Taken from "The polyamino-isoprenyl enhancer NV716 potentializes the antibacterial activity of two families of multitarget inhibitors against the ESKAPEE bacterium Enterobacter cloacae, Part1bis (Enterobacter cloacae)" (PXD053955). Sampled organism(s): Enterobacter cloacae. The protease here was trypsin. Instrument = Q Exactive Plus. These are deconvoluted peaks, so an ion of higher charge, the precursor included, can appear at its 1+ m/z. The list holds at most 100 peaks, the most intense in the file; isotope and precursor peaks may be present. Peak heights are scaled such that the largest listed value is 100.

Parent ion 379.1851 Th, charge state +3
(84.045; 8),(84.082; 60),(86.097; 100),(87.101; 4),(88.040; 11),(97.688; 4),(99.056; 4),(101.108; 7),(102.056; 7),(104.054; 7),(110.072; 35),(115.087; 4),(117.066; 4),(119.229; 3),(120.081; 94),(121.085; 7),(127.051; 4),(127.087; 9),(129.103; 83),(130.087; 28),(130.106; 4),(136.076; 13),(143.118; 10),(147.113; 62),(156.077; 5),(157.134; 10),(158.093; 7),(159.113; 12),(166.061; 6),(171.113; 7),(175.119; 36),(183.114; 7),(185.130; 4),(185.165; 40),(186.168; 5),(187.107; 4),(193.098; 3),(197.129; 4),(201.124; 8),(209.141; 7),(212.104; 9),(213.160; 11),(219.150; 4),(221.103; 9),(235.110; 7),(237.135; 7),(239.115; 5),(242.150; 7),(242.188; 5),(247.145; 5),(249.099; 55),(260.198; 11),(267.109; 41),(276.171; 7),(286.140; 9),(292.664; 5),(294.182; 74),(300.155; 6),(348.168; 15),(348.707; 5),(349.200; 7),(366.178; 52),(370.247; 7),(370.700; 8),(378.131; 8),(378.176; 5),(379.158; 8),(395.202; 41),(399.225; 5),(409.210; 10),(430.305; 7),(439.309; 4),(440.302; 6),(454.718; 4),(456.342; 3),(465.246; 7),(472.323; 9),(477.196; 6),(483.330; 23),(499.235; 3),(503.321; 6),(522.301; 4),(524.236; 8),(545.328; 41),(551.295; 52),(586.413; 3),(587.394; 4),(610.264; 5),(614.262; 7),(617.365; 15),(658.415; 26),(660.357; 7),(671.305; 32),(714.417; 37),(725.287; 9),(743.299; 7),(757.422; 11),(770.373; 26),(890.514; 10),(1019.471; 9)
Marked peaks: 84.045 is imm. E-H2O, 84.082 is imm. K-NH3, 88.040 is imm. D, 101.108 is imm. K, 102.056 is imm. E, 110.072 is imm. H, 120.081 is imm. F, 121.085 is imm. F M+1, 129.103 is y1-H2O, 130.087 is y1-NH3, 130.106 is y1-H2O M+1, 147.113 is y1, 201.124 is a2, 276.171 is y2-H2O, 294.182 is y2, 348.168 is b3-H2O, 366.178 is b3, 378.131 is internal FDD, 409.210 is y3, 465.246 is b4, 477.196 is internal VFDD, 499.235 is internal HVFD, 524.236 is y4, 671.305 is y5, 770.373 is y6
Peptide call: VEHVFDDFK
Confidence in the match: firm
Modifications: none
Molecular formula: C53H74N12O16
Theoretical neutral mass: 1134.5346 Da
Precursor error: -1.0 ppm
Share of listed intensity explained: 42%
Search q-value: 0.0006
Observed mass: 1134.533 Da